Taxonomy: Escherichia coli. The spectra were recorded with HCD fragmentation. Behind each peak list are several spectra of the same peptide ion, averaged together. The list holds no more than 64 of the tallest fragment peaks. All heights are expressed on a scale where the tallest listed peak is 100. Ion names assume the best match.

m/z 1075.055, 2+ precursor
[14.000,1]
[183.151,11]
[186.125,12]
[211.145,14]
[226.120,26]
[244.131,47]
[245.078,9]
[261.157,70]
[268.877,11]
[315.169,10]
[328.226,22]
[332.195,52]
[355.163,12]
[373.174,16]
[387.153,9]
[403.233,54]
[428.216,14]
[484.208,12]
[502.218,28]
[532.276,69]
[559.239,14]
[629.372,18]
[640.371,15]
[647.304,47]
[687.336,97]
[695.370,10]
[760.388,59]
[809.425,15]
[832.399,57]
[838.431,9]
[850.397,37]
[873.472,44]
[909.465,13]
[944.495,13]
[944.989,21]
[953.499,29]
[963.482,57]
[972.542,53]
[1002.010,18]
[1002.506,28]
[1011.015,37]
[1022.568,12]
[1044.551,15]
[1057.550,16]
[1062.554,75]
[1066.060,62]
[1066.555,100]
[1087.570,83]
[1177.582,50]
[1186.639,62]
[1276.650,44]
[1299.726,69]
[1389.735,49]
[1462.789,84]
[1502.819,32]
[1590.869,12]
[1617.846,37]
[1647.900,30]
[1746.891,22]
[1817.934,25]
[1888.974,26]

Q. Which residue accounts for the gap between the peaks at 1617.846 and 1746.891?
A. Observed 129.045, residue mass 129.043, matched to glutamate (E).

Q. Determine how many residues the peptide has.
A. 19 amino acid residues.

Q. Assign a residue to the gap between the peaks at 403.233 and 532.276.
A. A residue mass of 129.043, that of glutamate (E), matches the observed gap of 129.043.

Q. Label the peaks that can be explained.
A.
y(2) +NK 261.157
y(3) +A 332.195
y(4) +A 403.233
y(5) +E 532.276
y(6) +D 647.304
y(7) +L 760.388
y(8) +I 873.472
y(9) +V 972.542
y(10) +D 1087.570
y(11) +V 1186.639
y(12) +L 1299.726
y(13) +Y 1462.789
y(15) +GK 1647.900
y(17) 2+ +EE 953.499
y(18) 2+ +D 1011.015
b(2) +KD 244.131
b(3) +E 373.174
b(4) +E 502.218
b(5) +G 559.239
b(6) +K 687.336
b(7) +Y 850.397
b(8) +L 963.482
b(9) +V 1062.554
b(10) +D 1177.582
b(11) +V 1276.650
b(12) +I 1389.735
b(12) 2+ 695.370
b(13) +L 1502.819
b(14) +D 1617.846
b(14) 2+ 809.425
b(15) +E 1746.891
b(16) +A 1817.934
b(16) 2+ 909.465
b(17) +A 1888.974
b(17) 2+ 944.989
b(18) 2+ +N 1002.010
y(3)-NH3 315.169
y(17)-H2O 2+ 944.495
y(18)-NH3 2+ 1002.506
b(2)-H2O 226.120
b(3)-H2O 355.163
b(4)-H2O 484.208
b(9)-H2O 1044.551
precursor-H2O 2+ 1066.060
precursor-NH3 2+ 1066.555
int(GK) 186.125
int(DE) 245.078
int(DEAA) 387.153

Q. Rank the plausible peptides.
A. KDEEGKYLVDVILDEAANK (0.99)